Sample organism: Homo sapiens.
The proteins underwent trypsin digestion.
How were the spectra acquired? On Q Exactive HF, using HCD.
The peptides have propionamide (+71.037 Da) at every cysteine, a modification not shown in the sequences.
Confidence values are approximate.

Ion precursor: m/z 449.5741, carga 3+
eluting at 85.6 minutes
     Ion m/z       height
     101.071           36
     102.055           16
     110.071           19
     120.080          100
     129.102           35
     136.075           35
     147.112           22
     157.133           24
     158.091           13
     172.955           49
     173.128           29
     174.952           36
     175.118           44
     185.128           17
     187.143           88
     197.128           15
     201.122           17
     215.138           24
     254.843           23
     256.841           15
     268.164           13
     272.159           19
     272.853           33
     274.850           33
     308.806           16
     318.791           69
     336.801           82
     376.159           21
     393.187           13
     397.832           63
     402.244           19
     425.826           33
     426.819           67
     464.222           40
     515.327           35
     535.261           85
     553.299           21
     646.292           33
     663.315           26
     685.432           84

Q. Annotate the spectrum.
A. 175.118 (y1 +R) | 393.187 (y2 +W[+31.9898]) | 464.222 (y3 +A) | 535.261 (y4 +A) | 663.315 (y5 +Q) | 185.128 (b2 +LA) | 158.091 (y1-NH3) | 376.159 (y2-NH3) | 646.292 (y5-NH3) | 268.164 (b3-H2O) | 553.299 (b6-H2O) | 157.133 (a2) | 272.159 (int ATV) | 101.071 (immonium Q) | 102.055 (immonium E)

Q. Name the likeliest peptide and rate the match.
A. LATVGELQAAW[+31.9898]R
Est. probability: 90%
Also possible: none in contention